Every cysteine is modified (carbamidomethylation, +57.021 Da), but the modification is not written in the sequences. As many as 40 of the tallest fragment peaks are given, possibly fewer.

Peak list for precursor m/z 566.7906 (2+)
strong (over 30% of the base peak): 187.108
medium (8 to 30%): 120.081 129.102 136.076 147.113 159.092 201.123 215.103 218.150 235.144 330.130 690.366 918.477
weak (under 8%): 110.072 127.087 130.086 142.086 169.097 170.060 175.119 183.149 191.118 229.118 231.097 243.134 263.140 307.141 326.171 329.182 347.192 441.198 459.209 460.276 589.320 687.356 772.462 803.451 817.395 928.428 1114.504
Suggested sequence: DVDLTELEAK
Reliability: confident, 99%
PTMs: none; Monoisotopic mass: 1131.5659 Da; Error: +0.6 ppm; Matched intensity: 60%; Bonds covered: 8 of 9; From protein: Serine/threonine-protein kinase RIO1 (LOC118272686, A0A2H1WG08); Position in protein: 262-271; Organism: Spodoptera frugiperda
Identified fragments: 129.102 is y1-H2O+ | 130.086 is y1-NH3+ | 147.113 is y1+ | 187.108 is a2+ | 201.123 is y2-NH3+ | 215.103 is b2+ | 218.150 is y2+ | 229.118 is internal-DL | 231.097 is internal-TE | 243.134 is internal-EL | 329.182 is y3-H2O+ | 330.130 is b3+ | 347.192 is y3+ | 459.209 is internal-DLTE | 460.276 is y4+ | 589.320 is y5+ | 690.366 is y6+ | 803.451 is y7+ | 918.477 is y8+

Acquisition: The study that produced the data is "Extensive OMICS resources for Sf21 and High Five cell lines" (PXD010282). Organisms in this study: Spodoptera frugiperda and Trichoplusia ni. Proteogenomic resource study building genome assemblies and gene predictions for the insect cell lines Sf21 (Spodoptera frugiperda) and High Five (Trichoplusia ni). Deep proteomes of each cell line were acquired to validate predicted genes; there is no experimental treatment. Conditions of this sample: strain: Sf21; material: cells; extract: tryptic peptides, high pH reversed-phase prefractionated; method: MaxQuant Andromeda peak list, HCD FTMS. Peptides were generated by digestion with trypsin. Note that fragments of known charge are reported as if singly charged.